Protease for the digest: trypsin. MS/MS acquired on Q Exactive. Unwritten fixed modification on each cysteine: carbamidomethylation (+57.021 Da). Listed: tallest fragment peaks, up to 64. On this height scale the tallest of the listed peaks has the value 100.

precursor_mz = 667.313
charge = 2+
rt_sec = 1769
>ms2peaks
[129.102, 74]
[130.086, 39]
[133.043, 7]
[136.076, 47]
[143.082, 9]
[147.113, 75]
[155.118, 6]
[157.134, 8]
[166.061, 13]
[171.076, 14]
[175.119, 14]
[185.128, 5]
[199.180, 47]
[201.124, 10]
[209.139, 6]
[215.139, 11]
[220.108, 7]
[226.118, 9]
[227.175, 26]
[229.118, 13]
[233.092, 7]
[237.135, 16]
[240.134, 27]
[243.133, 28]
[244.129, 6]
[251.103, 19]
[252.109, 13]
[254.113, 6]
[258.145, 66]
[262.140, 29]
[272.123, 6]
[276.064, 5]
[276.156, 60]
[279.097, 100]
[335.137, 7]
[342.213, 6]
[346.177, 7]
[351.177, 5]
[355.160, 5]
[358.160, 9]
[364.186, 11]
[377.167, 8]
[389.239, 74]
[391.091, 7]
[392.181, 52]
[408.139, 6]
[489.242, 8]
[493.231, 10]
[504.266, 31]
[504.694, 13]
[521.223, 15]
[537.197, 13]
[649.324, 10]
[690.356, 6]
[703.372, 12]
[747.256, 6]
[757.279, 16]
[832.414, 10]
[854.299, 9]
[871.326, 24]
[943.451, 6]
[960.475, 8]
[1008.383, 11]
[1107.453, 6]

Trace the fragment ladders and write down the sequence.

Taking the precursor at m/z 667.313 with its charge of 2+, we get a neutral mass of 1332.611 Da.

Stepping through the y ions from the C-terminus, beginning from water plus a proton (19.018):
y1 147.113: +128.095 = K
y2 262.140: +115.027 = D
y3 377.167: +115.027 = D
y4 537.197: +160.030 = C(+57.02)
y6 757.279: +220.082 = a gap that could be G + Y
y7 871.326: +114.047 = N
y8 1008.383: +137.057 = H
y9 1107.453: +99.070 = V
Taking the last y ion from MH+ leaves 226.17 = a mass that would fit L/I + L/I

The steps fix <226.17>VHN<220.082>CDDK, where a mass stands for residues that they leave open.

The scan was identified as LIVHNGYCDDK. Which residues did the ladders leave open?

226.17 = LI (calculated 226.168)
220.082 = GY (calculated 220.085)
Peptide mass: 1332.613 Da (calculated).

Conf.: 99%
Explained peaks: y1-18 at 129.102; y1-17 at 130.086; Imm-C(cam) at 133.043; Imm-Y at 136.076; y1 at 147.113; a2 at 199.180; b2 at 227.175; y2-18 at 244.129; y2 at 262.140; internal NGY at 335.137; internal VHN at 351.177; y3 at 377.167; internal CDD at 391.091; y8^2+ at 504.694; y4 at 537.197; y6 at 757.279; y7-17 at 854.299; y7 at 871.326; y8 at 1008.383; y9 at 1107.453